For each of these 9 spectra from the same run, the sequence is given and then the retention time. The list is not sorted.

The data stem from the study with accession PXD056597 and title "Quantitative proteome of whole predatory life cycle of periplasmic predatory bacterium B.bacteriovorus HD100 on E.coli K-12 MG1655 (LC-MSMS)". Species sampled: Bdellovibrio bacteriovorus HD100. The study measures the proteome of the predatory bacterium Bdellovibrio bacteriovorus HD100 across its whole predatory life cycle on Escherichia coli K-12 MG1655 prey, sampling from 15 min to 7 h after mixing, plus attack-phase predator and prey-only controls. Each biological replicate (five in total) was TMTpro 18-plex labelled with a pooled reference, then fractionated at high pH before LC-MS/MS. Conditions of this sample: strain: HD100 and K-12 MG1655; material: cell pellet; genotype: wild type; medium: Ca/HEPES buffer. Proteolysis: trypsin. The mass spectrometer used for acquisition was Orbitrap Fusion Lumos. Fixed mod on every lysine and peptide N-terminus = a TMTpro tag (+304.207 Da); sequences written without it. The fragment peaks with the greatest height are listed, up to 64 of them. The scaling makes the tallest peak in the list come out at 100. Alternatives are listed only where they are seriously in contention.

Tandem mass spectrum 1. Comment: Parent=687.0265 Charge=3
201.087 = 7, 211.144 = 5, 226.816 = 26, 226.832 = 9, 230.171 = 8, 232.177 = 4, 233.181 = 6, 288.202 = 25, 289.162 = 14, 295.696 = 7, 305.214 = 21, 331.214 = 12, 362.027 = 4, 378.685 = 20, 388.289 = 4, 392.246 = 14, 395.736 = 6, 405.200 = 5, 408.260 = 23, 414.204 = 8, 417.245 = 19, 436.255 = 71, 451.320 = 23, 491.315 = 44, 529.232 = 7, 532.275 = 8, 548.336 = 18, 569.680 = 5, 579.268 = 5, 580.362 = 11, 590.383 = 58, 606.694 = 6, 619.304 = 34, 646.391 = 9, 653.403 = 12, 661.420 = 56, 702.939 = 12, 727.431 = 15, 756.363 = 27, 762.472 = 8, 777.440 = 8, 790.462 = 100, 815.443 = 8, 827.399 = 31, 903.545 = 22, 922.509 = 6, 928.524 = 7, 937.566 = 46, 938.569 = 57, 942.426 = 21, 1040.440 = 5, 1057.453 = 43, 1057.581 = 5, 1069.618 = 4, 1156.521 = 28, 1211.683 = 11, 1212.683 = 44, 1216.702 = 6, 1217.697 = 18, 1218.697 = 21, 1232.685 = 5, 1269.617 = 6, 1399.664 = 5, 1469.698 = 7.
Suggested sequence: SVVAELVDDAHSDELR
Certainty: firm
Alternative assignments: none close
Assignments: int AE 201.087, y2 288.202, intact tag 305.214, y6^2 378.685, b1 392.246, y7-18^2 405.200, y7^2 414.204, y3 417.245, b2 491.315, y9^2 529.232, y4 532.275, b3 590.383, y5 619.304, b4 661.420, y6 756.363, a5 762.472, b5 790.462, y7 827.399, b6 903.545, y8 942.426, y9 1057.453, y10 1156.521, y11 1269.617, y13 1469.698
Recorded at 76.9 min

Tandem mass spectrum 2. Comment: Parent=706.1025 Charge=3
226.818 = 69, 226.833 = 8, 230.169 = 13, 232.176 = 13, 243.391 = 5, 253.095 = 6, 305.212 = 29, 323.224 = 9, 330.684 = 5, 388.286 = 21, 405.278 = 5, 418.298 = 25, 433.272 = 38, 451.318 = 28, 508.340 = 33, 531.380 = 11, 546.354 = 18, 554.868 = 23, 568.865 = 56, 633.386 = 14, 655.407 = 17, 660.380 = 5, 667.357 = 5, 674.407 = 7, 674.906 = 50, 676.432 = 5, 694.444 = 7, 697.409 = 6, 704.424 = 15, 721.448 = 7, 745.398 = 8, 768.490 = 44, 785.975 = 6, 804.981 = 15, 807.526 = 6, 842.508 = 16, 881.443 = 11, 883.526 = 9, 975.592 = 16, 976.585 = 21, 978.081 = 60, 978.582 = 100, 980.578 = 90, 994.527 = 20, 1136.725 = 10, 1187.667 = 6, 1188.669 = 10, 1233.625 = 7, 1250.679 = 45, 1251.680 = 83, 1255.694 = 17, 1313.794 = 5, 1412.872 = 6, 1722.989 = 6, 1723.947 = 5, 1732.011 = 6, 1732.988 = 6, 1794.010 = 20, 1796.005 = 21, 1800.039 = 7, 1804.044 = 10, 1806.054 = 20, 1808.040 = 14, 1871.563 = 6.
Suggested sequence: QLSAKPDLFGK
Certainty: firm
Alternative assignments: none close
Assignments: intact tag 305.212, a1 405.278, b1 433.272, y1 451.318, y2 508.340, b2 546.354, b5^2 568.865, b3 633.386, y3 655.407, b7^2 674.906, a4 676.432, b4 704.424, y4 768.490, y9^2 785.975, b9^2 804.981, y10^2 842.508, y5 883.526, y6 980.578, b5 1136.725, y7 1412.872
Probably co-isolated: LIYLGAGTSGR (2+, m/z 706.41): b2 531.380, b3 694.444, b4 807.526, y9 881.443, y10 994.527
Recorded at 69.8 min

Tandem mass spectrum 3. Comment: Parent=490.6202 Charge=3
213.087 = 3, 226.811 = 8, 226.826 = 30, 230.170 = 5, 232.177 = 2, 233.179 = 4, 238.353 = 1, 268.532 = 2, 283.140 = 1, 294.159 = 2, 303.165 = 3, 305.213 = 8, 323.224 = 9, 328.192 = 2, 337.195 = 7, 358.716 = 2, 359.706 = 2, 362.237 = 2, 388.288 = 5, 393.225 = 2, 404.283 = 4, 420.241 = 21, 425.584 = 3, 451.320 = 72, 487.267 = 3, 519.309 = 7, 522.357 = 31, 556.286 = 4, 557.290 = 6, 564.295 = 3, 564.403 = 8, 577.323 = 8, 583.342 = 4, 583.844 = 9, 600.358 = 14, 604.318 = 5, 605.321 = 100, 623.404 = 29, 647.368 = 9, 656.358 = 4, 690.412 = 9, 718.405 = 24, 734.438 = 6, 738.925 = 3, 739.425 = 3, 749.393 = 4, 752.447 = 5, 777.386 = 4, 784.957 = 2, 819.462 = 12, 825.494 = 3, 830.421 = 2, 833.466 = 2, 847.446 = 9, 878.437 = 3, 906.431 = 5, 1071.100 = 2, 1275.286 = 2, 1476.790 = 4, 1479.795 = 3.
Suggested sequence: DANLETAK
Certainty: firm
Alternative assignments: none close
Assignments: intact tag 305.213, b1 420.241, y1 451.320, y2 522.357, a3 577.323, b3 605.321, y3 623.404, a4 690.412, b4 718.405, y4-18 734.438, y4 752.447, b5-17 830.421, b5 847.446
Recorded at 46.1 min

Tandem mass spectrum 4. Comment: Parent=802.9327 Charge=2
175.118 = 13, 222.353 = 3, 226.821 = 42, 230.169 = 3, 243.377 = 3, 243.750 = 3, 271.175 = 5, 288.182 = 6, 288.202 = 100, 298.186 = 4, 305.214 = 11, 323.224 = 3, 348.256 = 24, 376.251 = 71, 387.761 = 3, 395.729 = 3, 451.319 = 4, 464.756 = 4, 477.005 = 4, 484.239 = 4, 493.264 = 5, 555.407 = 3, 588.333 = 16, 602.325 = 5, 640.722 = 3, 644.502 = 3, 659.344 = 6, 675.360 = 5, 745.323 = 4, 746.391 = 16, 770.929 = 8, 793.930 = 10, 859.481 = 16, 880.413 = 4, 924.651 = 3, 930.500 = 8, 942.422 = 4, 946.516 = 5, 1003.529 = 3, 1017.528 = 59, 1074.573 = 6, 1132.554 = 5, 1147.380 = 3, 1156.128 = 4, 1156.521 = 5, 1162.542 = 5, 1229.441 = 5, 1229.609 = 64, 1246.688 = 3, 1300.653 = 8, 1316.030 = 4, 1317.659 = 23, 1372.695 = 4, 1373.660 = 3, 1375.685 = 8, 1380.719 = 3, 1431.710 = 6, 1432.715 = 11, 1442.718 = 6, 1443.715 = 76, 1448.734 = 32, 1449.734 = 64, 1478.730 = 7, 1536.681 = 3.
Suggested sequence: APDSALSGAAGDLR
Certainty: firm
Alternative assignments: none close
Assignments: y1 175.118, y2-17 271.175, y2 288.202, intact tag 305.214, a1 348.256, b1 376.251, int PDSAL 484.239, b3 588.333, y6 602.325, y7 659.344, b4 675.360, b5 746.391, precursor-18^2 793.930, b6 859.481, y10 930.500, b7 946.516, b8 1003.529, y11 1017.528, b9 1074.573, y12 1132.554, y13 1229.609, b12 1317.659
Recorded at 56.4 min

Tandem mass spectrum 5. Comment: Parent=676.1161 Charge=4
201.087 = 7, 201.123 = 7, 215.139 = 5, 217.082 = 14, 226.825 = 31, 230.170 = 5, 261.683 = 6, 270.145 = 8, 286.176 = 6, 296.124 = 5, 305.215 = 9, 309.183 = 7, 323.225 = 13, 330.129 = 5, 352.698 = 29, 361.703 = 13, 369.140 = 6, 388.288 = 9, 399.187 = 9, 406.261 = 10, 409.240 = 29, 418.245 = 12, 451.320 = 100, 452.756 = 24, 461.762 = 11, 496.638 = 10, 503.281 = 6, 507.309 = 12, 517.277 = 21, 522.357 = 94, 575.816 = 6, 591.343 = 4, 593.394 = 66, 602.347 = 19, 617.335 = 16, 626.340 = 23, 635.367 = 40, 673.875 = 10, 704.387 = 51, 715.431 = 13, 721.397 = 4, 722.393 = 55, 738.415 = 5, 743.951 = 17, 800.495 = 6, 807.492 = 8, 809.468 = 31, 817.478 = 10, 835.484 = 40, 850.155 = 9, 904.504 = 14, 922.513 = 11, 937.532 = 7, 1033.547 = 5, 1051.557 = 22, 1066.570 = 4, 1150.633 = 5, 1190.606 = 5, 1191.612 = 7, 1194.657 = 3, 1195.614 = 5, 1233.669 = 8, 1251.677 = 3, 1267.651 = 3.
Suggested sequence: TTQSISEVTLAAEEQSEAAK
Certainty: firm
Alternative assignments: none close
Assignments: int AE 201.087, int SI 201.123, int TL 215.139, int SE 217.082, y2^2 261.683, int TLA 286.176, intact tag 305.215, int AEE 330.129, b1 406.261, y1 451.320, b2 507.309, y2 522.357, y3 593.394, b3 635.367, b4-18 704.387, b4 722.393, a5 807.492, y5 809.468, b5-18 817.478, b5 835.484, b6-18 904.504, b6 922.513, y6 937.532, b7-18 1033.547, b7 1051.557, y7 1066.570, b8 1150.633, y8 1195.614, b9-18 1233.669, b9 1251.677
Recorded at 70.3 min

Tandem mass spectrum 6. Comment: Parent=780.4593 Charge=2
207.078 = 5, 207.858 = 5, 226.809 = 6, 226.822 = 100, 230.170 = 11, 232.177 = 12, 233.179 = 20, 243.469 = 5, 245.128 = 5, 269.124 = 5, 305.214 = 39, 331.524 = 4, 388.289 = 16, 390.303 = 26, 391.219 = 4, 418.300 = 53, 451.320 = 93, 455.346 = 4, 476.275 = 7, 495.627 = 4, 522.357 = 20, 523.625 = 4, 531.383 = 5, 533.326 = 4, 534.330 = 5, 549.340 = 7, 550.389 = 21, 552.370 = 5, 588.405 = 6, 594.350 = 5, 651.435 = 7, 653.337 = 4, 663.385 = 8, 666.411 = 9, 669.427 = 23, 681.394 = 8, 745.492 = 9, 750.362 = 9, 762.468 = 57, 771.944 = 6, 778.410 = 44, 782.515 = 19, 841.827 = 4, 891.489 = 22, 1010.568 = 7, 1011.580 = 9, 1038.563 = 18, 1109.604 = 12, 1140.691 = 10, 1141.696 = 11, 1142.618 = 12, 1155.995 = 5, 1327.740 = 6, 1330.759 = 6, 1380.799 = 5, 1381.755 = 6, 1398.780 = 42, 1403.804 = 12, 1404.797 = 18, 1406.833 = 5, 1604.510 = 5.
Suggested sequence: LMNDLFAK
Certainty: firm
Alternative assignments: none close
Assignments: intact tag 305.214, a1 390.303, b1 418.300, y1 451.320, y2 522.357, b2 549.340, b3 663.385, y3 669.427, precursor-17^2 771.944, b4 778.410, y4 782.515, b5 891.489, a6 1010.568, y6 1011.580, b6 1038.563, b7 1109.604, y7 1142.618
Recorded at 84.4 min

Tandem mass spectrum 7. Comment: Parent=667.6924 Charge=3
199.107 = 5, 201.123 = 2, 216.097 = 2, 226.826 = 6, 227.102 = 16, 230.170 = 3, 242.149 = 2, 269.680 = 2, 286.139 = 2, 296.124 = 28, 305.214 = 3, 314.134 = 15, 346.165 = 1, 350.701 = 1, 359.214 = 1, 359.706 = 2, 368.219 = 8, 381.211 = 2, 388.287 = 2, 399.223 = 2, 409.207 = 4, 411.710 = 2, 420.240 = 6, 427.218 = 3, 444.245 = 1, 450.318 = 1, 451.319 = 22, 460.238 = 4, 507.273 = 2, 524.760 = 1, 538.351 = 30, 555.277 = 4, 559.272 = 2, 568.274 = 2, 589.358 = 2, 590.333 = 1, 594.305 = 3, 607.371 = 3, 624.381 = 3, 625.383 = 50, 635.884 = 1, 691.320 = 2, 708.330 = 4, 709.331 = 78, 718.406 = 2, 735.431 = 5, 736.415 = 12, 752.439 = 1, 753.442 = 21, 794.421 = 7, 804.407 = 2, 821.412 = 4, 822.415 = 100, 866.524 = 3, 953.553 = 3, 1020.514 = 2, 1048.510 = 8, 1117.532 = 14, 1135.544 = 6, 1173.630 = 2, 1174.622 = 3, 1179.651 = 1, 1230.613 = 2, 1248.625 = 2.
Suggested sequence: DSSDLPESLQSSK
Certainty: firm
Alternative assignments: none close
Assignments: int PE-28 199.107, int SL 201.123, int QS 216.097, int PE 227.102, int LQ 242.149, y2^2 269.680, int PES-18 296.124, intact tag 305.214, int PES 314.134, y4-18^2 368.219, b1 420.240, int LPES 427.218, y1 451.319, b2 507.273, y2 538.351, int PESLQ 555.277, y8^2 590.333, b3 594.305, y3-18 607.371, y3 625.383, b4-18 691.320, b4 709.331, y4-18 735.431, y4-17 736.415, y4 753.442, a5 794.421, b5-18 804.407, b5 822.415, y5 866.524, y6 953.553, a7 1020.514, b7 1048.510, b8-18 1117.532, b8 1135.544, y8 1179.651, b9-18 1230.613, b9 1248.625
Recorded at 56.6 min

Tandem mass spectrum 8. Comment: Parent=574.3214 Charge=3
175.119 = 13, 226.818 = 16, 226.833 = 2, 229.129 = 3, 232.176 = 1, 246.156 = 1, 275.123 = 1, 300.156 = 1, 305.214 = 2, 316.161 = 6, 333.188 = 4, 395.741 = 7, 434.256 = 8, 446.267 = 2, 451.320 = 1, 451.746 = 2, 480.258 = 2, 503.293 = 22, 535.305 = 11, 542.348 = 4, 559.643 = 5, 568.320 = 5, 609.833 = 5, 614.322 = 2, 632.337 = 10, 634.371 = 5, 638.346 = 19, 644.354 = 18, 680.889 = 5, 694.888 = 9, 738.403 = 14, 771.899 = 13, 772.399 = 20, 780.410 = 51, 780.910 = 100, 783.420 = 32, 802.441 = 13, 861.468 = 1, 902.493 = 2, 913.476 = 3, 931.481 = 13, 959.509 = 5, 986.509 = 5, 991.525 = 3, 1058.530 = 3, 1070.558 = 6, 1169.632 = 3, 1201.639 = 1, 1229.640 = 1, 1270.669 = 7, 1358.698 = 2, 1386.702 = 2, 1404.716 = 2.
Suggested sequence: ETVREGLEGISAR
Certainty: firm
Alternative assignments: none close
Assignments: y1 175.119, y2-17 229.129, y2 246.156, int EGL 300.156, intact tag 305.214, y3-17 316.161, y3 333.188, b4^2 395.741, b1 434.256, y4 446.267, b5-17^2 451.746, b6-17^2 480.258, y5 503.293, b2 535.305, precursor-18^3 568.320, b8^2 609.833, y6-18 614.322, y6 632.337, b3 634.371, b9^2 638.346, y12^2 644.354, b10^2 694.888, b11^2 738.403, y8 802.441, b5-17 902.493, y9-18 913.476, y9 931.481, b6-17 959.509, y10-17 1070.558, y11-17 1169.632, b8-17 1201.639, y12-17 1270.669
Recorded at 51.5 min

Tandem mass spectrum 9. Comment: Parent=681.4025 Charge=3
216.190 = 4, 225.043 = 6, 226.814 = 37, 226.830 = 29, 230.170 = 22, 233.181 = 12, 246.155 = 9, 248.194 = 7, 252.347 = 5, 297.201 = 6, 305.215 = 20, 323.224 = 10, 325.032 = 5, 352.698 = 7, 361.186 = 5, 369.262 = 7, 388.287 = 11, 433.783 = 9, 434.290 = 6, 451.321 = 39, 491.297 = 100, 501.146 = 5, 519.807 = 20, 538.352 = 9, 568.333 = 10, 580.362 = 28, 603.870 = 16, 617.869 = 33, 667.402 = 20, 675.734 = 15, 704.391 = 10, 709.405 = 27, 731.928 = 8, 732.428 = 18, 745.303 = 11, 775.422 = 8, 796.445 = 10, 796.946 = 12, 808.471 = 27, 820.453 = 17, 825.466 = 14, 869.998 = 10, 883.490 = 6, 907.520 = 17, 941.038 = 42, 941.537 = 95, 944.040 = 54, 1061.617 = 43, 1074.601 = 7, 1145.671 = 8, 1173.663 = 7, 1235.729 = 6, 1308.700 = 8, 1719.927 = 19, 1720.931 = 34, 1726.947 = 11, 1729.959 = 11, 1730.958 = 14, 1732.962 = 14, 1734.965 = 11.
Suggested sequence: KEDGPVVEEK
Certainty: firm
Alternative assignments: none close
Assignments: intact tag 305.215, b1^2 369.262, b2^2 433.783, y1-17 434.290, y1 451.321, b3^2 491.297, b4^2 519.807, b5^2 568.333, y2 580.362, b6^2 617.869, b7^2 667.402, precursor-17^3 675.734, y3 709.405, b8^2 731.928, b9^2 796.445, b9^2 isotope 796.946, y4 808.471, y7 1061.617
Recorded at 47.7 min